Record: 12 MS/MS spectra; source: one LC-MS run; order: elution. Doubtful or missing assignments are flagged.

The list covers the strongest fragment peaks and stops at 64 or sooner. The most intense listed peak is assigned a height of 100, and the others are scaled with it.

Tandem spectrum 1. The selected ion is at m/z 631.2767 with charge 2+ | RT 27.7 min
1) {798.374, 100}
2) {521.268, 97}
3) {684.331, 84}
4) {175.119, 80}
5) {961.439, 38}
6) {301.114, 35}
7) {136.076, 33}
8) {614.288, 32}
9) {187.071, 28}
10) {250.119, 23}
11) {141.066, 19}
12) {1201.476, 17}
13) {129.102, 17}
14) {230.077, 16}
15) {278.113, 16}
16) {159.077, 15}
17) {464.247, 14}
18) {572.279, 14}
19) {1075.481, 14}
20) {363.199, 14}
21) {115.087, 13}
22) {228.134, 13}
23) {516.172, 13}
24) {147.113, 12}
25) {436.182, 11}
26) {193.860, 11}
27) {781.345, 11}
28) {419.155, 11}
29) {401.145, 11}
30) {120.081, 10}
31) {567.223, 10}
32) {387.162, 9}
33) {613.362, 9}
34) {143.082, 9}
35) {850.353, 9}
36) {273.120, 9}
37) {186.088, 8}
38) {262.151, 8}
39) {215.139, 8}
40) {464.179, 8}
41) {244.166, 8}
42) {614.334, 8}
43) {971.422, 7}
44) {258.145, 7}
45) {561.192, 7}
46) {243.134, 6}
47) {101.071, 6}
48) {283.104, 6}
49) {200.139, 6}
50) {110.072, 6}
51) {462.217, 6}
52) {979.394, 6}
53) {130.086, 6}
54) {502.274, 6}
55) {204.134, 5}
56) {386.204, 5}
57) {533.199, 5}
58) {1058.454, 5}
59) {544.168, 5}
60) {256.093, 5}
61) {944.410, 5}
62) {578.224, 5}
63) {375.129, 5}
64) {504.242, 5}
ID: ADNYNYGTTSR (prob. 0.99)
Ion assignments: 136.076 -> immonium Y, 159.077 -> a2, 175.119 -> y1, 187.071 -> b2, 230.077 -> DN internal, 250.119 -> NY-CO internal, 262.151 -> y2, 273.120 -> a3, 278.113 -> NY internal, 283.104 -> b3-H2O, 301.114 -> b3, 363.199 -> y3, 436.182 -> a4, 464.179 -> b4, 464.247 -> y4, 504.242 -> y5-NH3, 521.268 -> y5, 561.192 -> b5-NH3, 578.224 -> b5, 684.331 -> y6, 781.345 -> y7-NH3, 798.374 -> y7, 944.410 -> y8-NH3, 961.439 -> y8, 1058.454 -> y9-NH3, 1075.481 -> y9

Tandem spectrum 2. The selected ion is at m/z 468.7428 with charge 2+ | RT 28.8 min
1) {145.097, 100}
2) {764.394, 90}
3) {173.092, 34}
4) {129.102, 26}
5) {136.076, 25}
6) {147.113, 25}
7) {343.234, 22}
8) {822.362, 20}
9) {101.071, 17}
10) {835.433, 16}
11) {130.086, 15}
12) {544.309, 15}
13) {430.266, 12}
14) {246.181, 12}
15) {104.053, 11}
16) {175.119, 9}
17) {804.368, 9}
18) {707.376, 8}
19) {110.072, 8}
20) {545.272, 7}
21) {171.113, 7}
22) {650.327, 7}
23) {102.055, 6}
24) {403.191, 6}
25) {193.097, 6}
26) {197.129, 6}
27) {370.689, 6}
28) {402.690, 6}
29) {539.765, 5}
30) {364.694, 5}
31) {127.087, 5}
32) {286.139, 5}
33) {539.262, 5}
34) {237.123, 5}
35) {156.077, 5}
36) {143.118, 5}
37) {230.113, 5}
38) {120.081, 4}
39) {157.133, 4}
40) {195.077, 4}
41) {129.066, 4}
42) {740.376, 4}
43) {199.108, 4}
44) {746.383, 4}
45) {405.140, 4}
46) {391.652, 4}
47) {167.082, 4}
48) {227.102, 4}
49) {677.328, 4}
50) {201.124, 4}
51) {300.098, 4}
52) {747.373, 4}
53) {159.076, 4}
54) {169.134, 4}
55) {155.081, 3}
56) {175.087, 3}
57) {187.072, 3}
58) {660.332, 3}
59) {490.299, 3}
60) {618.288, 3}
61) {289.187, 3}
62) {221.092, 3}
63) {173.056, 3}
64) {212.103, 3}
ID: TAGYNSPVK (prob. 0.99)
Ion assignments: 101.071 -> AG-CO internal, 129.066 -> AG internal, 129.102 -> y1-H2O, 130.086 -> y1-NH3, 136.076 -> immonium Y, 145.097 -> a2, 147.113 -> y1, 155.081 -> b2-H2O, 169.134 -> PV-CO internal, 173.092 -> b2, 193.097 -> GY-CO internal, 197.129 -> PV internal, 212.103 -> b3-H2O, 221.092 -> GY internal, 230.113 -> b3, 246.181 -> y2, 343.234 -> y3, 430.266 -> y4, 544.309 -> y5, 707.376 -> y6, 746.383 -> y7-H2O, 747.373 -> y7-NH3, 764.394 -> y7, 835.433 -> y8

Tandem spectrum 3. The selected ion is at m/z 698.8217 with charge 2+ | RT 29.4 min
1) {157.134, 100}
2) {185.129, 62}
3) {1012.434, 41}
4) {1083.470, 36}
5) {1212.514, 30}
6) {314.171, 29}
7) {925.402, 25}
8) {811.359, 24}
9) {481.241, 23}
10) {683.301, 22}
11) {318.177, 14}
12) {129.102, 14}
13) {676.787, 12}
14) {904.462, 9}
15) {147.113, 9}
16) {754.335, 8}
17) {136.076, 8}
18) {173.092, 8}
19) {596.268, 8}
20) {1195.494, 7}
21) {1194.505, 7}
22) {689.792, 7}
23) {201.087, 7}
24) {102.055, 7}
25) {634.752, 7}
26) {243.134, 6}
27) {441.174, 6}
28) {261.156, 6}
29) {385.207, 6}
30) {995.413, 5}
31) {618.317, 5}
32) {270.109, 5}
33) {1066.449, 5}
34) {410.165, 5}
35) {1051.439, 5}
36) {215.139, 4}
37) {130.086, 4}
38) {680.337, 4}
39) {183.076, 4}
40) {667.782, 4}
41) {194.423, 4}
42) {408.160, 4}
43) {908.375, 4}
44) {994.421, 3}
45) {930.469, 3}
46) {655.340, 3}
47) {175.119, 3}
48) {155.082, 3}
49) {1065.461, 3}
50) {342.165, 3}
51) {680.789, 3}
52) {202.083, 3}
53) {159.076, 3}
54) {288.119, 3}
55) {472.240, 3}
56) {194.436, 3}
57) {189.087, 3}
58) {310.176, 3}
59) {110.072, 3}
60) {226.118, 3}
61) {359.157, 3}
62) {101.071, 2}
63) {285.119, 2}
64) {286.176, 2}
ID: AIEASNGASDYGNK (prob. 0.99)
Ion assignments: 102.055 -> immonium E, 129.102 -> y1-H2O, 130.086 -> y1-NH3, 136.076 -> immonium Y, 147.113 -> y1, 157.134 -> a2, 159.076 -> AS internal, 173.092 -> EA-CO internal, 183.076 -> EA-H2O internal, 185.129 -> b2, 201.087 -> EA internal, 202.083 -> SN internal, 215.139 -> IE-CO internal, 243.134 -> IE internal, 261.156 -> y2, 270.109 -> EAS-H2O internal, 286.176 -> a3, 288.119 -> EAS internal, 314.171 -> b3, 318.177 -> y3, 385.207 -> b4, 472.240 -> b5, 481.241 -> y4, 596.268 -> y5, 683.301 -> y6, 754.335 -> y7, 811.359 -> y8, 908.375 -> y9-NH3, 925.402 -> y9, 994.421 -> y10-H2O, 995.413 -> y10-NH3, 1012.434 -> y10, 1065.461 -> y11-H2O, 1066.449 -> y11-NH3, 1083.470 -> y11, 1194.505 -> y12-H2O, 1195.494 -> y12-NH3, 1212.514 -> y12

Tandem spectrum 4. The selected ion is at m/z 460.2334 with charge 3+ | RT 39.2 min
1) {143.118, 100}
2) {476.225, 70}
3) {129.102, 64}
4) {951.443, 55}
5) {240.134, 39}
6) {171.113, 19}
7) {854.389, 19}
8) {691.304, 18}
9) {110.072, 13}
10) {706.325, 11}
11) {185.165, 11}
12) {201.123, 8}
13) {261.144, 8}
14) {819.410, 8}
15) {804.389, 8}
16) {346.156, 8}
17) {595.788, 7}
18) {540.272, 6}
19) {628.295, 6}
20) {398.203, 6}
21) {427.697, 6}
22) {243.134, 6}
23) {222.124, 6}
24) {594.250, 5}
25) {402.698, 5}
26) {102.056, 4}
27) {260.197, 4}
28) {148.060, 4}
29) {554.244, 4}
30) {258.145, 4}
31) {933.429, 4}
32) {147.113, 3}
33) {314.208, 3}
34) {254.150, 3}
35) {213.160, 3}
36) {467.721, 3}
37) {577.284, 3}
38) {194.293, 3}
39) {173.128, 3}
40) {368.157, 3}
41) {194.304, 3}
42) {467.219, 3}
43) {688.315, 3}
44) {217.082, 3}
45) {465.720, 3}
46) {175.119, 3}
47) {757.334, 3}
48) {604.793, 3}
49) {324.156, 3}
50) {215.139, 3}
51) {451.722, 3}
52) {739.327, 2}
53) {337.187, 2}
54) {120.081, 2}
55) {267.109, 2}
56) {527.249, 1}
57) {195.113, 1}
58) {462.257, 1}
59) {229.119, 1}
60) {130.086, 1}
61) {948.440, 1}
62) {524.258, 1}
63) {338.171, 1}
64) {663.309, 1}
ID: AVEKPPQ[Deamidated]TEHIE (prob. 0.99)
Ion assignments: 102.056 -> immonium E, 110.072 -> immonium H, 143.118 -> a2, 148.060 -> y1, 171.113 -> b2, 195.113 -> PP internal, 201.123 -> VE-CO internal, 229.119 -> VE internal, 240.134 -> EK-H2O internal, 243.134 -> y2-H2O, 254.150 -> b5-H2O++, 258.145 -> EK internal, 261.144 -> y2, 267.109 -> EH internal, 324.156 -> PPQ[Deamidated] internal, 368.157 -> TEH internal, 398.203 -> y3, 427.697 -> y7++, 467.219 -> y8-H2O++, 467.721 -> y8-H2O++ iso1, 476.225 -> y8++, 527.249 -> y4, 540.272 -> y9++, 554.244 -> PPQ[Deamidated]TE internal, 594.250 -> PQ[Deamidated]TEH internal, 595.788 -> y10-H2O++, 604.793 -> y10++, 628.295 -> y5, 691.304 -> PPQ[Deamidated]TEH internal, 739.327 -> y6-H2O, 757.334 -> y6, 854.389 -> y7, 933.429 -> y8-H2O, 951.443 -> y8

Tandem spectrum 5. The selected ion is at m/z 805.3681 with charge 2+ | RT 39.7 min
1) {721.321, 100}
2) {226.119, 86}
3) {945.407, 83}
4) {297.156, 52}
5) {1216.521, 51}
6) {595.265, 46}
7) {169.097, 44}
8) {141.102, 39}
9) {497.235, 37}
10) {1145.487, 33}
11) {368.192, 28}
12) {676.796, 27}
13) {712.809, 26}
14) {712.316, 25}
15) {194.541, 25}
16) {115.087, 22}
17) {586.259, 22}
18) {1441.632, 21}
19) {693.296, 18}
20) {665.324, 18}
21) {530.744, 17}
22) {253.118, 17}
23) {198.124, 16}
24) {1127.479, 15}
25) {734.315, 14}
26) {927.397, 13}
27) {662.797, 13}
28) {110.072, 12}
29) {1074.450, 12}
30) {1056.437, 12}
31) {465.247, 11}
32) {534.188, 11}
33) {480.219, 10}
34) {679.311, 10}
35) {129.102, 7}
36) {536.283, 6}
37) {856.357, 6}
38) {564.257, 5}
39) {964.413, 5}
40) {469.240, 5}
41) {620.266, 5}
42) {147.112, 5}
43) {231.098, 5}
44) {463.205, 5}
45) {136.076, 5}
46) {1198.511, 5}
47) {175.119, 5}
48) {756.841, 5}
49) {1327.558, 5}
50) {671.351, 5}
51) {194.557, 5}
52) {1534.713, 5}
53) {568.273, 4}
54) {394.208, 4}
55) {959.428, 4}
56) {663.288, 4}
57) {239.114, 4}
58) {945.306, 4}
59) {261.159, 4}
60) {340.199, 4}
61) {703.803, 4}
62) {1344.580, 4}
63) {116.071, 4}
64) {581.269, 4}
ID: PAPQAAEPNNHTEYA (prob. 0.99)
Ion assignments: 110.072 -> immonium H, 136.076 -> immonium Y, 141.102 -> a2, 169.097 -> b2, 198.124 -> PQ-CO internal, 226.119 -> PQ internal, 231.098 -> TE internal, 239.114 -> HT internal, 253.118 -> y2, 297.156 -> APQ internal, 368.192 -> APQA internal, 394.208 -> b4, 463.205 -> PNNH internal, 465.247 -> b5, 497.235 -> PQAAE internal, 536.283 -> b6, 620.266 -> y5, 665.324 -> b7, 679.311 -> b13++, 693.296 -> PNNHTE internal, 712.316 -> y13-H2O++, 712.809 -> y13-NH3++, 721.321 -> y13++, 734.315 -> y6, 756.841 -> y14++, 927.397 -> y8-H2O, 945.407 -> y8, 1056.437 -> y9-H2O, 1074.450 -> y9, 1127.479 -> y10-H2O, 1145.487 -> y10, 1198.511 -> y11-H2O, 1216.521 -> y11, 1327.558 -> y12-NH3, 1344.580 -> y12, 1441.632 -> y13

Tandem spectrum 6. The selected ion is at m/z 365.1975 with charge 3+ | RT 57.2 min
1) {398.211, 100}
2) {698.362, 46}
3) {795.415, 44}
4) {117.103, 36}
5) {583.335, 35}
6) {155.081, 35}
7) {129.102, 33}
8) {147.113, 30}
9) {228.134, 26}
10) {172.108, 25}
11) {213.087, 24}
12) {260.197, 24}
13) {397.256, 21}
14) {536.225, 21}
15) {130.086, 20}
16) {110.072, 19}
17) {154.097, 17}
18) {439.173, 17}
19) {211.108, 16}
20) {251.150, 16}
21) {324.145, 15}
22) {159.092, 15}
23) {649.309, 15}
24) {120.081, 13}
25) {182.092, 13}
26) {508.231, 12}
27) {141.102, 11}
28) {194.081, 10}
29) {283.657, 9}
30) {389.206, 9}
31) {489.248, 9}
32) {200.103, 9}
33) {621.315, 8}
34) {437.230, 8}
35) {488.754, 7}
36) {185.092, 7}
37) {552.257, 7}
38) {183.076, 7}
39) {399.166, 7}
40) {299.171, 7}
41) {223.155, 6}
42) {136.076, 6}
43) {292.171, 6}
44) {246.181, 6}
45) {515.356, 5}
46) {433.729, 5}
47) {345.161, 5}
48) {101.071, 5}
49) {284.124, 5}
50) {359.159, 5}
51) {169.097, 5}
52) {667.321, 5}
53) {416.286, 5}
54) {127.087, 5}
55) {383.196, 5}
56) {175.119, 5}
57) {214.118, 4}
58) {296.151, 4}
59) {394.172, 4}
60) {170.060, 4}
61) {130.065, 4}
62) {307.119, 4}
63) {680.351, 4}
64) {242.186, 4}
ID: VQAPDWHLK (prob. 0.99)
Ion assignments: 101.071 -> immonium Q, 110.072 -> immonium H, 129.102 -> y1-H2O, 130.086 -> y1-NH3, 141.102 -> AP-CO internal, 147.113 -> y1, 159.092 -> immonium W, 169.097 -> AP internal, 172.108 -> QA-CO internal, 185.092 -> PD-CO internal, 200.103 -> QA internal, 211.108 -> b2-NH3, 213.087 -> PD internal, 223.155 -> HL-CO internal, 228.134 -> b2, 242.186 -> y2-H2O, 251.150 -> HL internal, 260.197 -> y2, 283.657 -> y4-NH3++, 284.124 -> APD internal, 292.171 -> y4++, 296.151 -> WH-CO internal, 299.171 -> b3, 324.145 -> WH internal, 389.206 -> y6-H2O++, 397.256 -> y3, 398.211 -> y6++, 399.166 -> PDW internal, 433.729 -> y7++, 437.230 -> WHL internal, 439.173 -> DWH internal, 488.754 -> y8-H2O++, 489.248 -> y8-NH3++, 536.225 -> PDWH internal, 552.257 -> DWHL internal, 583.335 -> y4, 649.309 -> PDWHL internal, 680.351 -> y5-H2O, 698.362 -> y5, 795.415 -> y6

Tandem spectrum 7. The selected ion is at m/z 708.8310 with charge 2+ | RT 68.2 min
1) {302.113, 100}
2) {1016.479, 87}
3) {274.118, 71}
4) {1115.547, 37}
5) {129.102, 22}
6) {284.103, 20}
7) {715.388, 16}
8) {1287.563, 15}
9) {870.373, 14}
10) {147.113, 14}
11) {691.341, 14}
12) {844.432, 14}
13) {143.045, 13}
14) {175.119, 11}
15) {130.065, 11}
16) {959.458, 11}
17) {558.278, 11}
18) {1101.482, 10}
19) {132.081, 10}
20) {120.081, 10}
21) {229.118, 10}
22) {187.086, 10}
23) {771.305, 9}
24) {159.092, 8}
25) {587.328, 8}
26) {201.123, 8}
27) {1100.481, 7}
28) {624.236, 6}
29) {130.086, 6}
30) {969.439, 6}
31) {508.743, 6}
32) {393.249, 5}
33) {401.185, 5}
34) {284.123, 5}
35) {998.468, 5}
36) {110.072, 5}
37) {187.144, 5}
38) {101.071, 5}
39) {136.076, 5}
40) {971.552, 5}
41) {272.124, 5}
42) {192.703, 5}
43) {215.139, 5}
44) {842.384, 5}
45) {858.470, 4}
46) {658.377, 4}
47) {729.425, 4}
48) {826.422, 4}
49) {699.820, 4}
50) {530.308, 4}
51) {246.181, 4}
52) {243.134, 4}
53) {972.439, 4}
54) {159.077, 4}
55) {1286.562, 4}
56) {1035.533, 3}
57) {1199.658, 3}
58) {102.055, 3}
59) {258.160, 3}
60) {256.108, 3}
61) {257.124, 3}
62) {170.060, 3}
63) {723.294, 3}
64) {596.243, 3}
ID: DWVGDEGAGHFVK (prob. 0.99)
Ion assignments: 102.055 -> immonium E, 110.072 -> immonium H, 120.081 -> immonium F, 129.102 -> y1-H2O, 130.086 -> y1-NH3, 147.113 -> y1, 159.092 -> immonium W, 246.181 -> y2, 272.124 -> VGD internal, 274.118 -> a2, 284.103 -> b2-H2O, 302.113 -> b2, 393.249 -> y3, 401.185 -> b3, 508.743 -> y10++, 530.308 -> y4, 558.278 -> y11++, 587.328 -> y5, 699.820 -> parent-H2O++, 715.388 -> y7, 826.422 -> y8-H2O, 844.432 -> y8, 959.458 -> y9, 998.468 -> y10-H2O, 1016.479 -> y10, 1115.547 -> y11

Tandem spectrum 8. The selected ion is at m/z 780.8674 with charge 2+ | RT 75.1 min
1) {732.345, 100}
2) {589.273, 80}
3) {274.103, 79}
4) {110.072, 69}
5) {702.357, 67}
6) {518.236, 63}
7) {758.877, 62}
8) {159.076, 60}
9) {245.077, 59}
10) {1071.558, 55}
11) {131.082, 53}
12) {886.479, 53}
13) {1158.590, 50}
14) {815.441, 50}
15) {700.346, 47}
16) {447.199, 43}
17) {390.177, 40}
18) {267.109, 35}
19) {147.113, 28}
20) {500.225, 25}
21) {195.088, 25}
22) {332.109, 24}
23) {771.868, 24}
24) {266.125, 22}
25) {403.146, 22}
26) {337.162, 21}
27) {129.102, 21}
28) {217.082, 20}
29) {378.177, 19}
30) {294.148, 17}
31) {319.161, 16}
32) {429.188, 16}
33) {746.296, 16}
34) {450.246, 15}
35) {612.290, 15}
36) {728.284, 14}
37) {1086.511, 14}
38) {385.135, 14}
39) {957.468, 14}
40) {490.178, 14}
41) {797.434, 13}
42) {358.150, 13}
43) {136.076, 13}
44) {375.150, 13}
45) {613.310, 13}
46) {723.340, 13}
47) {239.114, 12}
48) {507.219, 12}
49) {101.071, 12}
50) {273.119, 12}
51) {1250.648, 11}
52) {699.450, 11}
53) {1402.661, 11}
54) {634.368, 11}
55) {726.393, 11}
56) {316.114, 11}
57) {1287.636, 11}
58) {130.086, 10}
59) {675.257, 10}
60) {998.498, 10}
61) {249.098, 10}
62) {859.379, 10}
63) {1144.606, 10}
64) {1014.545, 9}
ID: SADESGQALLAAGHYA (prob. 0.99)
Ion assignments: 101.071 -> immonium Q, 110.072 -> immonium H, 131.082 -> a2, 136.076 -> immonium Y, 159.076 -> b2, 195.088 -> GH internal, 217.082 -> ES internal, 245.077 -> DE internal, 266.125 -> AGH internal, 273.119 -> SGQ internal, 274.103 -> b3, 316.114 -> ADE internal, 332.109 -> DES internal, 337.162 -> AAGH internal, 358.150 -> GHY internal, 375.150 -> a4, 385.135 -> b4-H2O, 390.177 -> y3, 403.146 -> b4, 429.188 -> y4-H2O, 447.199 -> y4, 490.178 -> b5, 518.236 -> y5, 589.273 -> y6, 675.257 -> b7, 702.357 -> y7, 728.284 -> b8-H2O, 746.296 -> b8, 771.868 -> parent-H2O++, 815.441 -> y8, 859.379 -> b9, 886.479 -> y9, 1014.545 -> y10, 1071.558 -> y11, 1158.590 -> y12, 1287.636 -> y13, 1402.661 -> y14

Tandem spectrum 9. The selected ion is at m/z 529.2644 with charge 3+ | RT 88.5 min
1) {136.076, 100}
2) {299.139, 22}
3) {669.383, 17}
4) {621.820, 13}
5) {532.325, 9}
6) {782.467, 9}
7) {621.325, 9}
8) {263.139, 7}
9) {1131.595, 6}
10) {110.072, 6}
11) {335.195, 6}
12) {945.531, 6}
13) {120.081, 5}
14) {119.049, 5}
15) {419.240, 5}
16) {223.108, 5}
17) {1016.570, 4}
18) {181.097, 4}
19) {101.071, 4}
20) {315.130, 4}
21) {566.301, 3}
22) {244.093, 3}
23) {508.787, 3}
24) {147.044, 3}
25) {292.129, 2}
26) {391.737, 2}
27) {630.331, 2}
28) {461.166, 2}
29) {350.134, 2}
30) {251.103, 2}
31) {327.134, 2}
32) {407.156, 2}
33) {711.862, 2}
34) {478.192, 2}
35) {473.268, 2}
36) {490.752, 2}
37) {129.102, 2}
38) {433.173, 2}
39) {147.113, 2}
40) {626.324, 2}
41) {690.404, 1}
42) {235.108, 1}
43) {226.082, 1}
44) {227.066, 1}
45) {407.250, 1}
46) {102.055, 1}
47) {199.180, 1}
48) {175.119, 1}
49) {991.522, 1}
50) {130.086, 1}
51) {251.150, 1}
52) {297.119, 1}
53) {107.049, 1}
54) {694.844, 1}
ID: YYQN[Deamidated]AYLHLRPF (prob. 0.99)
Ion assignments: 101.071 -> immonium Q, 110.072 -> immonium H, 120.081 -> immonium F, 136.076 -> immonium Y, 235.108 -> AY internal, 244.093 -> QN[Deamidated] internal, 251.150 -> LH internal, 263.139 -> y2, 292.129 -> YQ internal, 299.139 -> a2, 315.130 -> QN[Deamidated]A internal, 327.134 -> b2, 335.195 -> y5++, 350.134 -> N[Deamidated]AY internal, 391.737 -> y6++, 407.156 -> YQN[Deamidated] internal, 407.250 -> HLR internal, 419.240 -> y3, 473.268 -> y7++, 478.192 -> YQN[Deamidated]A internal, 508.787 -> y8++, 532.325 -> y4, 566.301 -> y9++, 621.820 -> y10-NH3++, 630.331 -> y10++, 669.383 -> y5, 711.862 -> y11++, 782.467 -> y6, 945.531 -> y7, 1016.570 -> y8, 1131.595 -> y9

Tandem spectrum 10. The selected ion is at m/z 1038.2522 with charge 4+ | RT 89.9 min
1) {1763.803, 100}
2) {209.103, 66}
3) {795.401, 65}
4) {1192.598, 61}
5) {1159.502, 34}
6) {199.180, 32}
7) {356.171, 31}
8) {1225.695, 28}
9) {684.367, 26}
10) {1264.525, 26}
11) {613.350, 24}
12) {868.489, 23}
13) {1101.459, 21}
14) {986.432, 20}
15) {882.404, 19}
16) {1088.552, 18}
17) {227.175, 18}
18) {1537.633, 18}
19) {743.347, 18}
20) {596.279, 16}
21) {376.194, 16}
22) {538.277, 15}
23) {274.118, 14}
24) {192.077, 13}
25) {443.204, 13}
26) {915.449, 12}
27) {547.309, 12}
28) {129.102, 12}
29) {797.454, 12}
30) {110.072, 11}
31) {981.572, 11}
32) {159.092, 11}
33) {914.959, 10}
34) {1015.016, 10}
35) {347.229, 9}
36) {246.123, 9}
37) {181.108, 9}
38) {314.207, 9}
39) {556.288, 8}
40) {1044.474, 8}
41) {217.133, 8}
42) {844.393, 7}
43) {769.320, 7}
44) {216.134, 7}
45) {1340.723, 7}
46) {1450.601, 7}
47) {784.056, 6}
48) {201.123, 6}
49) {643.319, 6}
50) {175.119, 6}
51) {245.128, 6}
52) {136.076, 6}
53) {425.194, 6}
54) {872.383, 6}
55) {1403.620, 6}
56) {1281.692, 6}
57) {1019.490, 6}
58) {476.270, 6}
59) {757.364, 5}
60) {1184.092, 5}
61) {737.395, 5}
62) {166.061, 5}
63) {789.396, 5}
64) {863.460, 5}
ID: [Carbamyl]-N[Deamidated]GNC[Carbamidomethyl]TGIKIYVSDDGKAHFSISNSAEDPFIAIHAESKL (prob. 0.65); alternatively [Carbamyl]-NGN[Deamidated]C[Carbamidomethyl]TGIKIYVSDDGKAHFSISNSAEDPFIAIHAESKL (prob. 0.20); alternatively [Carbamyl]-NGNC[Carbamidomethyl]TGIKIYVSDDGKAHFSISNSAEDPFIAIHAESKL isolated at M+1 (prob. 0.05)
Ion assignments for the first candidate: 110.072 -> immonium H, 136.076 -> immonium Y, 347.229 -> y3, 356.171 -> AHF internal, 443.204 -> AHFS internal, 476.270 -> y4, 547.309 -> y5, 613.350 -> y11++, 684.367 -> y6, 795.401 -> y22+++, 797.454 -> y7, 868.489 -> y8, 914.959 -> y17++, 981.572 -> y9, 1015.016 -> y19++, 1088.552 -> y20++, 1184.092 -> y22-NH3++, 1192.598 -> y22++, 1225.695 -> y11, 1340.723 -> y12

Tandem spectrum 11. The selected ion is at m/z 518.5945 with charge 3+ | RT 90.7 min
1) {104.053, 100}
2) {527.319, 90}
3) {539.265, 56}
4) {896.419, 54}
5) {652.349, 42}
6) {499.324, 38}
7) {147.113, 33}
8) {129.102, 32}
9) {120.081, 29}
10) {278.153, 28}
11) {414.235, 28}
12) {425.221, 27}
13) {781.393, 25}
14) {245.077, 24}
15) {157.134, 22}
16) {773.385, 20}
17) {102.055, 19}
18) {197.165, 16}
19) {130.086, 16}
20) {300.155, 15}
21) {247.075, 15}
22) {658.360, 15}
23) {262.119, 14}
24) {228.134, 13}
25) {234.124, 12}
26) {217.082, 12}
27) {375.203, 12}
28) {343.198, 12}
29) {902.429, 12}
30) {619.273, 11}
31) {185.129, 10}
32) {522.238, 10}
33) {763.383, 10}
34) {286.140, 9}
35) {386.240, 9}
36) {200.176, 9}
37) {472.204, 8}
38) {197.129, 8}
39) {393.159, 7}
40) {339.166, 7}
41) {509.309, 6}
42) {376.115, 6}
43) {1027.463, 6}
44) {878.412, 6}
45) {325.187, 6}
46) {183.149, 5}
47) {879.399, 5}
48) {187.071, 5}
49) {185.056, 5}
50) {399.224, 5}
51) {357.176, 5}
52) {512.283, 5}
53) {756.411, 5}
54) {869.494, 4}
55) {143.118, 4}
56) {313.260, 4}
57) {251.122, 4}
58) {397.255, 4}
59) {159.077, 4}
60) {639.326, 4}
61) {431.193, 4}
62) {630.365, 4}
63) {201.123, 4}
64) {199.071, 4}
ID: KVDALMDEINFMK (prob. 0.99)
Ion assignments: 102.055 -> immonium E, 104.053 -> immonium M, 120.081 -> immonium F, 129.102 -> y1-H2O, 130.086 -> y1-NH3, 147.113 -> y1, 157.134 -> AL-CO internal, 159.077 -> DA-CO internal, 185.129 -> AL internal, 187.071 -> DA internal, 200.176 -> a2, 217.082 -> DE-CO internal, 228.134 -> IN internal, 234.124 -> NF-CO internal, 245.077 -> DE internal, 247.075 -> MD internal, 262.119 -> NF internal, 278.153 -> y2, 286.140 -> VDA internal, 300.155 -> DAL internal, 325.187 -> b3-H2O, 339.166 -> EIN-H2O internal, 343.198 -> b3, 357.176 -> EIN internal, 375.203 -> INF internal, 376.115 -> MDE internal, 386.240 -> a4, 393.159 -> NFM internal, 399.224 -> VDAL internal, 414.235 -> b4, 425.221 -> y3, 431.193 -> DALM internal, 472.204 -> DEIN internal, 499.324 -> a5, 509.309 -> b5-H2O, 522.238 -> y4-NH3, 527.319 -> b5, 539.265 -> y4, 630.365 -> a6, 652.349 -> y5, 658.360 -> b6, 763.383 -> y6-H2O, 773.385 -> b7, 781.393 -> y6, 878.412 -> y7-H2O, 879.399 -> y7-NH3, 896.419 -> y7, 902.429 -> b8, 1027.463 -> y8

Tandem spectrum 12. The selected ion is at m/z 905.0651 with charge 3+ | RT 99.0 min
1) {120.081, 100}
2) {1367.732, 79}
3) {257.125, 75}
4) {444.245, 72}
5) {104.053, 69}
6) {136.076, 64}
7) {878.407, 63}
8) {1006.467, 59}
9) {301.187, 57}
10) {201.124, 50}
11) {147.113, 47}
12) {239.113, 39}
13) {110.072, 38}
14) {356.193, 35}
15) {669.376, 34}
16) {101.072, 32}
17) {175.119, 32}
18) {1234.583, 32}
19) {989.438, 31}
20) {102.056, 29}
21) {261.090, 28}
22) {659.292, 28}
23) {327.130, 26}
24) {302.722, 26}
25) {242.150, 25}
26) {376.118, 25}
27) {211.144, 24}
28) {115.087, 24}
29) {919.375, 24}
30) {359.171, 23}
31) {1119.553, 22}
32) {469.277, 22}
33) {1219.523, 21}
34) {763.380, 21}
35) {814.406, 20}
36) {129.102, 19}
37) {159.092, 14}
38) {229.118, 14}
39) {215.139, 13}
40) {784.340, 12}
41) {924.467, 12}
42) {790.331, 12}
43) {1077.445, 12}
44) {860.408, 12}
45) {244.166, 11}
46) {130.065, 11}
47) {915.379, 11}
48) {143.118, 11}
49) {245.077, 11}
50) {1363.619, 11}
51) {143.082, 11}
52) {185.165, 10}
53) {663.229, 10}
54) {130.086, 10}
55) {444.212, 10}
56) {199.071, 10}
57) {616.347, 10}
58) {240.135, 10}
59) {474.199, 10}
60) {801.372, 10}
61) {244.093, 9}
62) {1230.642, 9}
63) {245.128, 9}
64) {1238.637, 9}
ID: AAPFNNWMESAMEDLQDM[Oxidation]FIVHT (prob. 0.99)
Ion assignments: 101.072 -> immonium Q, 102.056 -> y1-H2O, 104.053 -> immonium M, 110.072 -> immonium H, 115.087 -> a2, 120.081 -> immonium F, 143.082 -> b2, 159.092 -> immonium W, 201.124 -> DL-CO internal, 229.118 -> DL internal, 239.113 -> y2-H2O, 240.135 -> b3, 242.150 -> LQ internal, 244.093 -> QD internal, 245.077 -> ED internal, 245.128 -> PF internal, 257.125 -> y2, 261.090 -> ME internal, 356.193 -> y3, 359.171 -> PFN internal, 376.118 -> MED internal, 469.277 -> y4, 616.347 -> y5, 659.292 -> PFNNW internal, 763.380 -> y6, 784.340 -> b7-NH3, 790.331 -> PFNNWM internal, 801.372 -> b7, 814.406 -> y7-CH4SO, 878.407 -> y7, 915.379 -> b8-NH3, 989.438 -> y8-NH3, 1006.467 -> y8, 1119.553 -> y9, 1219.523 -> b11, 1234.583 -> y10, 1363.619 -> y11

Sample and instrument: Species sampled: Homo sapiens. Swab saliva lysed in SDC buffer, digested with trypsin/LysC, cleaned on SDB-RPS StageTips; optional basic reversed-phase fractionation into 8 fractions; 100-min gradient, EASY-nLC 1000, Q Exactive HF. Conditions of this sample: material: saliva; clinical group: healthy; fraction: 2. Fragmentation was carried out by HCD.